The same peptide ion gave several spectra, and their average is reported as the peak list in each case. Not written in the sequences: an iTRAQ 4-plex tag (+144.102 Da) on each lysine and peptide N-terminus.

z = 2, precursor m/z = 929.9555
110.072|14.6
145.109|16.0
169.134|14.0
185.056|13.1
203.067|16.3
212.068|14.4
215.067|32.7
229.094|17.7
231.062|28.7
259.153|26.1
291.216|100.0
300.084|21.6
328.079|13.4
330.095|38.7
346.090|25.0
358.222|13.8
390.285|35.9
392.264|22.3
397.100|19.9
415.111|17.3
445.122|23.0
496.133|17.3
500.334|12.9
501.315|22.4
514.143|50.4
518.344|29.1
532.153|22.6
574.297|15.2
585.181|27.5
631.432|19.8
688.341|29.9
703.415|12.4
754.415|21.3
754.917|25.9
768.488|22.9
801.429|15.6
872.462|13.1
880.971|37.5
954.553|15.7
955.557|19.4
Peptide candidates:
#1 NVSENIQEES[Phospho]ITK (strong)
Modifications: phosphorylation on S10; Calculated monoisotopic mass: 1857.8965 Da; Residues whose order the peaks leave open: S3-E4, Q7-I11
Ions assigned:
291.216: y1
392.264: y2
259.153: b1
358.222: b2
574.297: b4
688.341: b5
801.429: b6
703.415: y5-H3PO4
880.971: precursor-H3PO4++
145.109: whole tag

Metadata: Origin (species): Plasmodium falciparum. MS2 fragmentation method: HCD.